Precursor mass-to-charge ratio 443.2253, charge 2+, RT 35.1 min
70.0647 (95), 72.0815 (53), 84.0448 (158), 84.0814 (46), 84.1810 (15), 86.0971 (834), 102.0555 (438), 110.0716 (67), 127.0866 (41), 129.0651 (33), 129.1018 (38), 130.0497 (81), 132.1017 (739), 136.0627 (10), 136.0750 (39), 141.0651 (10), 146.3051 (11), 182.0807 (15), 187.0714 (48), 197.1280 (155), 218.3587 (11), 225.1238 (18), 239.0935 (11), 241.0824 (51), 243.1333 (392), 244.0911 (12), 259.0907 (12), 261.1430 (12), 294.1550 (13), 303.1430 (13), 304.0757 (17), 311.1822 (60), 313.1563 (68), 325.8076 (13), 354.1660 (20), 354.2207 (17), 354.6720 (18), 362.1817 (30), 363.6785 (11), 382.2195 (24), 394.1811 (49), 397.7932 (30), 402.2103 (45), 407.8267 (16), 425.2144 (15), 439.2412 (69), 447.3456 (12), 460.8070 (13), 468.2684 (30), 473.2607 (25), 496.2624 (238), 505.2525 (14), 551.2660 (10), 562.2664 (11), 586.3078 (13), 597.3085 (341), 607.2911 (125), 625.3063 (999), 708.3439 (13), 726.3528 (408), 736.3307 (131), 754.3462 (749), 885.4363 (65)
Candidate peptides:
- GPRAGGEEL, probability 0.99
Chemical formula: C36H60N12O14
Intensity explained: 86%
Backbone bonds with an ion: 6 of 8
Protein's organism: Homo sapiens
Measured neutral mass: 884.436 Da
Stretches of unproven order: G1-R3
Fragment matches: 70.0647 (imm P), 84.0448 (imm E-H2O), 86.0971 (imm L/I), 102.0555 (imm E), 127.0866 (a2), 129.0651 (internal AG), 132.1017 (y1), 187.0714 (internal GE), 241.0824 (internal EE-H2O), 243.1333 (y2-H2O), 244.0911 (internal GGE), 259.0907 (internal EE), 261.1430 (y2), 294.1550 (b3-NH3), 311.1822 (b3), 313.1563 (b7++), 382.2195 (b4), 439.2412 (b5), 468.2684 (a6), 496.2624 (b6), 597.3085 (a7), 607.2911 (b7-H2O), 625.3063 (b7), 726.3528 (a8), 736.3307 (b8-H2O), 754.3462 (b8), 885.4363 (precursor)

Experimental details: The sample is from Homo sapiens. Sample conditions: extract: MHC class I immunoprecipitated peptides. Sample preparation did not include digestion with a protease. MS used: orbitrap.